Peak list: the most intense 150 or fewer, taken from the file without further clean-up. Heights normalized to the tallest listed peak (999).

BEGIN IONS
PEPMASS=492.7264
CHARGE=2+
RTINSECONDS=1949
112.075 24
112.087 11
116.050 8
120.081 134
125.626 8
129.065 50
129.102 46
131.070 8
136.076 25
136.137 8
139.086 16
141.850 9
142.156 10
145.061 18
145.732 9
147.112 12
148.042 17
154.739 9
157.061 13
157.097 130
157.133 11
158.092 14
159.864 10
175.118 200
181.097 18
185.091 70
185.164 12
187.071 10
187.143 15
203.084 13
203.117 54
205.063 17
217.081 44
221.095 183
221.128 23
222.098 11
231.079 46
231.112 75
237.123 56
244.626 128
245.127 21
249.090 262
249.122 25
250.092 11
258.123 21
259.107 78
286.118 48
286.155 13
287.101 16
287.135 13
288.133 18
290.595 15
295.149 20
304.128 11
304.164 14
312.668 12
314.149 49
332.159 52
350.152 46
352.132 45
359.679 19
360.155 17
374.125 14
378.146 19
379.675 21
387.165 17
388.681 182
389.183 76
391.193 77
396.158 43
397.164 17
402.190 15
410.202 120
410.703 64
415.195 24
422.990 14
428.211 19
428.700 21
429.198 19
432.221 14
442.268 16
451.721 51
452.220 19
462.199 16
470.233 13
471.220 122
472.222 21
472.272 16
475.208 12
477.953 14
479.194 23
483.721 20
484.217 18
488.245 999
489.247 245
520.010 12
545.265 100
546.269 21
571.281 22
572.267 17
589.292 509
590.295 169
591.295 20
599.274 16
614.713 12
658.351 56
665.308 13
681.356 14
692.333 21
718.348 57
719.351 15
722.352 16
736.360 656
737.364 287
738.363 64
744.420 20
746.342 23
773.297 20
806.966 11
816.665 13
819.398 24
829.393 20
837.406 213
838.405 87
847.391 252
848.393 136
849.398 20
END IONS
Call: M(+15.99)TFTPSER
Confidence: very strong, 99%
Lower-ranked matches: none in contention
Modified residues: oxidation on M1; Formula: C41H65N11O15S; Theoretical neutral mass: 983.4382 Da; Precursor mass error: +0.0 ppm; Cleavages seen: 7 of 7; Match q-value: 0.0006; Precursor neutral mass: 983.438 Da; Residues whose order the peaks leave open: none
Fragment ions:
175.118 y1
304.164 y2
391.193 y3
488.245 y4
244.626 y4^2
589.292 y5
295.149 y5^2
736.360 y6
837.406 y7
249.090 b2
396.158 b3
158.092 y1-17
286.155 y2-18
287.135 y2-17
470.233 y4-18
471.220 y4-17
571.281 y5-18
572.267 y5-17
718.348 y6-18
359.679 y6-18^2
819.398 y7-18
410.202 y7-18^2
185.091 b2-64
231.079 b2-18
332.159 b3-64
378.146 b3-18
479.194 b4-18
746.342 b7-64
221.095 a2
483.721 prec-18^2
217.081 int. SE
221.128 int. TF-28
231.112 int. TF-18
249.122 int. TF
112.087 imm(R-17)
120.081 imm(F)
222.098 a2 isotope
245.127 y4^2 isotope
250.092 b2 isotope
397.164 b3 isotope
410.703 y7-18^2 isotope
472.222 y4-17 isotope
484.217 prec-18^2 isotope
489.247 y4 isotope
590.295 y5 isotope
591.295 y5 2nd isotope
719.351 y6-18 isotope
737.364 y6 isotope
738.363 y6 2nd isotope
838.405 y7 isotope

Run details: The peptides result from digestion with trypsin. Measured on Orbitrap Fusion Lumos.